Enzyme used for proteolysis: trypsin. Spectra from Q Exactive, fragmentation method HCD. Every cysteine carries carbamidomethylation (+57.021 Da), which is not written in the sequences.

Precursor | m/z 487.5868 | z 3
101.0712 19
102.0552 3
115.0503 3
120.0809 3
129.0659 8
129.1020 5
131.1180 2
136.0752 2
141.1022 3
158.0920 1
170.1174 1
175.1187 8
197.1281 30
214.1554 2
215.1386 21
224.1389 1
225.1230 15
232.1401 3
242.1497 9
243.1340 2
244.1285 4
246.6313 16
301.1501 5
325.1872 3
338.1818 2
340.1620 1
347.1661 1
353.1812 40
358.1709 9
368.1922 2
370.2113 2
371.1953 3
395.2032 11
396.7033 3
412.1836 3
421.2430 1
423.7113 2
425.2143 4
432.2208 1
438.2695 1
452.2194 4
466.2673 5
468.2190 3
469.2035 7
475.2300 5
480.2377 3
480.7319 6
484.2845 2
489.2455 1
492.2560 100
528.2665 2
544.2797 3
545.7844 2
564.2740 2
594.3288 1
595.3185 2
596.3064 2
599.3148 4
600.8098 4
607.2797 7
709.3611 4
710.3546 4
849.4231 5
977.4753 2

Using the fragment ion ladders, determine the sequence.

The neutral mass is 1459.739 Da for the 3+ precursor at m/z 487.5868.

For the y series, read from the C-terminus and start from water plus a proton (19.018):
y1 175.1187: +156.1009 = R
y2 338.1818: +163.0631 = Y
y3 395.2032: +57.0214 = G
y4 492.2560: +97.0528 = P
y5 607.2797: +115.0237 = D
y ion 849.4231: +242.1434 = a mass that would fit E + L/I, or K + N
y ion 977.4753: +128.0522 = Q
Last y -> MH+ (whole peptide): 483.27 = a stretch of undetermined residues

The b ions, taken from the N-terminus, build up from a proton (1.007):
b2 243.1340: +242.1267 = a mass that would fit E + L/I, or K + N
b3 371.1953: +128.0613 = Q

Across the two ladders, b 371.1953 to the complement of y 977.4753: 113.08 = L/I

Putting the steps together: <242.1267>QLQ<242.1434>DPGYR. This is not a full sequence. Mass does not tell L from I, so L stands for either.

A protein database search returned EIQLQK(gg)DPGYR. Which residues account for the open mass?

242.1267 = EI (calculated 242.127)
242.1434 = K(gg) (calculated 242.138)
Whole peptide: calculated 1459.742 Da, measured 1459.739.

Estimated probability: 0.99
Peak assignments: 175.12: y1+, 338.18: y2+, 395.20: y3+, 492.26: y4+, 246.63: y4++, 607.28: y5+, 849.42: y6+, 425.21: y6++, 977.48: y7+, 489.25: y7++, 545.78: y8++, 243.13: b2+, 371.20: b3+, 158.09: y1-NH3+, 475.23: y4-NH3+, 480.24: y7-H2O++, 480.73: y7-NH3++, 600.81: y9-H2O++, 225.12: b2-H2O+, 353.18: b3-H2O+, 466.27: b4-H2O+, 594.33: b5-H2O+, 102.06: a1+, 215.14: a2+, 214.16: int IQ-CO, 242.15: int IQ, 358.17: int K(gg)D, 484.28: int LQK(gg), 599.31: int LQK(gg)D, 101.07: Q immonium, 136.08: Y immonium